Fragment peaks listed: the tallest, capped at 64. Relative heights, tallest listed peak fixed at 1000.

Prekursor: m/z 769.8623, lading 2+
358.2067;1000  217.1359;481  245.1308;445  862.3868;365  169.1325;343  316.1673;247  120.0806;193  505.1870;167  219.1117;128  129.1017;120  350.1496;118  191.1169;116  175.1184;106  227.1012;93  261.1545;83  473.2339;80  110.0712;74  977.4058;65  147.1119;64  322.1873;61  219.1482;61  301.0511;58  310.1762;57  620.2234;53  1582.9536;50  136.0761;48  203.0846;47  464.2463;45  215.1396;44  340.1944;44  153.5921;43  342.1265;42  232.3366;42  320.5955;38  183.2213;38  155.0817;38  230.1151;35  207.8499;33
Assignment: IMAFVDPEYDPGGK
Match confidence: high
Mods: none
Molecular formula: C70H103N15O22S
Monoisotopic mass: 1537.7123 Da
Precursor mass error: -1.5 ppm
Explained intensity: 76%
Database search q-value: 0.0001
Species: Nitrospira moscoviensis
Observed mass: 1537.710 Da
Order not shown by the fragments: I1-M2, F4-D6, P7-Y9
Labelled peaks: 120.0806 (imm F); 129.1017 (y1-18); 136.0761 (imm Y); 147.1119 (y1); 155.0817 (int(PG)); 191.1169 (int(AF-28)); 203.0846 (int(MA)); 217.1359 (a2); 219.1117 (int(AF)); 227.1012 (int(PE)); 245.1308 (b2); 261.1545 (y3); 316.1673 (b3); 340.1944 (y4-18); 342.1265 (int(DPE)); 350.1496 (int(MAF)); 358.2067 (y4); 473.2339 (y5); 505.1870 (int(DPEY)); 862.3868 (y8)

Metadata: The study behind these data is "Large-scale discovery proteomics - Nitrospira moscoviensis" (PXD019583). The sample was prepared from Nitrospira moscoviensis. Sample conditions: run type: fraction series; strain: M-1; genome: NZ_CP011801.1; material: cells; medium: NOB mineral salts medium with nitrite; setting: membrane bioreactor, steady state; extract: soluble protein fraction, high pH reversed-phase fractionated; fraction: high pH fraction 4. Proteins were digested with trypsin. The measurements were made on Q Exactive.